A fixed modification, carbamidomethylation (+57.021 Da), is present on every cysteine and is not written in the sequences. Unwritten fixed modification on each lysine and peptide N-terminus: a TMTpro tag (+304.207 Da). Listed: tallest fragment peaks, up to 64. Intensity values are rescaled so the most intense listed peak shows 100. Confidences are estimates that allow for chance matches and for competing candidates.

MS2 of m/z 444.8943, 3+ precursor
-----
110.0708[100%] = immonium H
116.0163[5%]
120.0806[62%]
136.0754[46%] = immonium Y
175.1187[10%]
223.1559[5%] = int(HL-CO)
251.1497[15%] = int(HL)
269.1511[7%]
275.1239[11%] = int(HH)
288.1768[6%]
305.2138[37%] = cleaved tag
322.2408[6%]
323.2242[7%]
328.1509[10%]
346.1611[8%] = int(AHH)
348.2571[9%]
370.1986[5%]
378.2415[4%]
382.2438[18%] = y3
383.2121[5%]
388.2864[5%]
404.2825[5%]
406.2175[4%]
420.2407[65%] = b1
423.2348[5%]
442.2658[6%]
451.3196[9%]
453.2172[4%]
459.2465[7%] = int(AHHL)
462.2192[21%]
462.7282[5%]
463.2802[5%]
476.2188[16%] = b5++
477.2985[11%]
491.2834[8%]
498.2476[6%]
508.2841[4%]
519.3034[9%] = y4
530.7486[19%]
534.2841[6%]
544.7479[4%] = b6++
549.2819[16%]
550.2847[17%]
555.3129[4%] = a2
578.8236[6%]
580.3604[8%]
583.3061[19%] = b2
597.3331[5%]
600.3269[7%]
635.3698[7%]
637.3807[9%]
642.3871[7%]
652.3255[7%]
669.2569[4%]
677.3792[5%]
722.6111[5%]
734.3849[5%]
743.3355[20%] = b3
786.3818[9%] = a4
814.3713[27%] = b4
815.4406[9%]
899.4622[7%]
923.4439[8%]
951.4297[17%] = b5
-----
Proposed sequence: DYCAHHLI
Probability: 99%
PTMs: only the fixed ones
Formula: C53[13C]7H90N14[15N]2O16S
Mass error: -0.5 ppm
Intensity explained: 53%
Bond coverage: 6 of 7
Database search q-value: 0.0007
Protein's organism: Homo sapiens

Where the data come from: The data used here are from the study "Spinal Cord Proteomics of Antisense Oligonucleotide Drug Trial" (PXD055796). The sample derives from Homo sapiens. Protein cleavage by trypsin. MS2 spectra: HCD, acquired on Orbitrap Astral.